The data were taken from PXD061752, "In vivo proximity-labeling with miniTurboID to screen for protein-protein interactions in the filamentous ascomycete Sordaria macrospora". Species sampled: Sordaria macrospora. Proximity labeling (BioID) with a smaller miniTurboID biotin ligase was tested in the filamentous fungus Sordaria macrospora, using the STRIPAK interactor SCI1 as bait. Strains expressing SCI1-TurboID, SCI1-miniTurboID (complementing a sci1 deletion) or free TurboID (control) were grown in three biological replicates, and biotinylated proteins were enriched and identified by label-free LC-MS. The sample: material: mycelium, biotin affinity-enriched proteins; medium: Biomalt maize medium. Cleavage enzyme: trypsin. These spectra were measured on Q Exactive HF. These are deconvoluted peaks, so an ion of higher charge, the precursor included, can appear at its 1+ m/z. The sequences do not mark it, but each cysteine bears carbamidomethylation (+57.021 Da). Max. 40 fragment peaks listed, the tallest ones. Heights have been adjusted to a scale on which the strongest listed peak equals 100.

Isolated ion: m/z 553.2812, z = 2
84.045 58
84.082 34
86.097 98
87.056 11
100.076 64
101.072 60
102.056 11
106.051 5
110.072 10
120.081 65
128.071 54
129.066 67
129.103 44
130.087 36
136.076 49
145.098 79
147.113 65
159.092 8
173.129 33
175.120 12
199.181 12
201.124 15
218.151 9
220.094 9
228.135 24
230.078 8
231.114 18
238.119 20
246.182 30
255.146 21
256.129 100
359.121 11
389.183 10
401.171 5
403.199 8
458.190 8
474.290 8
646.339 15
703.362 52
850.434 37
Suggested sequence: (+27.99)-VQFGGDEVVK 0.90
PTMs: formylation on the N-terminus
Calculated mass: 1104.5451 Da
Error: +2.4 ppm
Backbone bonds with an ion: 7 of 9
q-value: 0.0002
Neutral mass: 1104.548 Da
Peak annotations:
84.045 58 imm(E-H2O)
84.082 34 imm(K-NH3)
86.097 98 n/a
87.056 11 n/a
100.076 64 a1
101.072 60 imm(Q)
102.056 11 imm(E)
106.051 5 n/a
110.072 10 n/a
120.081 65 imm(F)
128.071 54 b1
129.066 67 n/a
129.103 44 y1-H2O
130.087 36 y1-NH3
136.076 49 n/a
145.098 79 n/a
147.113 65 y1
159.092 8 n/a
173.129 33 n/a
175.120 12 n/a
199.181 12 n/a
201.124 15 n/a
218.151 9 n/a
220.094 9 n/a
228.135 24 a2
230.078 8 internal GGD
231.114 18 n/a
238.119 20 b2-H2O
246.182 30 y2
255.146 21 n/a
256.129 100 b2
359.121 11 internal GGDE
389.183 10 n/a
401.171 5 internal GDEV
403.199 8 b3
458.190 8 n/a
474.290 8 y4
646.339 15 y6
703.362 52 y7
850.434 37 y8